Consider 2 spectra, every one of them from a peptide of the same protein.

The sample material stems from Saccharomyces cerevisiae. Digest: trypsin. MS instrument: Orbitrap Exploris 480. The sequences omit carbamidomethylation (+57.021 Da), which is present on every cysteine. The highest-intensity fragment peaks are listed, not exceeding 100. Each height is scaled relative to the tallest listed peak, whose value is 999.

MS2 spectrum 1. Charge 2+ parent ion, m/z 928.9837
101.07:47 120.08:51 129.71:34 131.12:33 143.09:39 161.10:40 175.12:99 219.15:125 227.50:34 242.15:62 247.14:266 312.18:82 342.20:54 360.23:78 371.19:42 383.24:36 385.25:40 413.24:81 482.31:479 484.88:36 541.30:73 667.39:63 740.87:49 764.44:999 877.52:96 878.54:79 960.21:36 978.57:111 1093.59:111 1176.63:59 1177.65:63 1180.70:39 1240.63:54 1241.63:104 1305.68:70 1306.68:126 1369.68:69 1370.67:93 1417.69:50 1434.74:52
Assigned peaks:
y7 764.44
y4 482.31
b2 247.14
a2 219.15
y9 978.57
y10 1093.59
y1 175.12
y8 877.52
b3 360.23
y12-CH4SO 1305.68
y12 1369.68
y6 667.39
internal LQ 242.15
y11-CH4SO 1176.63
y11 1240.63
Imm-F 120.08
Imm-Q 101.07
internal LQE 371.19
y3 385.25
Top hit: VFLQEM(ox)DTLPGQPPLR [very high, 99%]

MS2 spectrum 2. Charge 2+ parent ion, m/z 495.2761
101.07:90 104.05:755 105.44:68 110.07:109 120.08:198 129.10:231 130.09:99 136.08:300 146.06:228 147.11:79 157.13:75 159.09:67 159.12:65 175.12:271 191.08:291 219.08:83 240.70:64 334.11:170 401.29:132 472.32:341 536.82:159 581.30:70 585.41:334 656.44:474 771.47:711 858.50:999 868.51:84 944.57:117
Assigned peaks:
y8 858.50
Imm-M 104.05
y7 771.47
y6 656.44
y4 472.32
y5 585.41
a2 191.08
y1 175.12
b3 334.11
y3 401.29
b2 219.08
Top hit: MSDALALLR [very high, 99%]

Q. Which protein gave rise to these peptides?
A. Protein PET122, mitochondrial (PET122, P10355).

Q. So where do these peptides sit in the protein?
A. MSDALALLR (26-34), VFLQEMDTLPGQPPLR (149-164).

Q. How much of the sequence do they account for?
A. The sequence coverage is 25 of 254 residues, equal to 10%.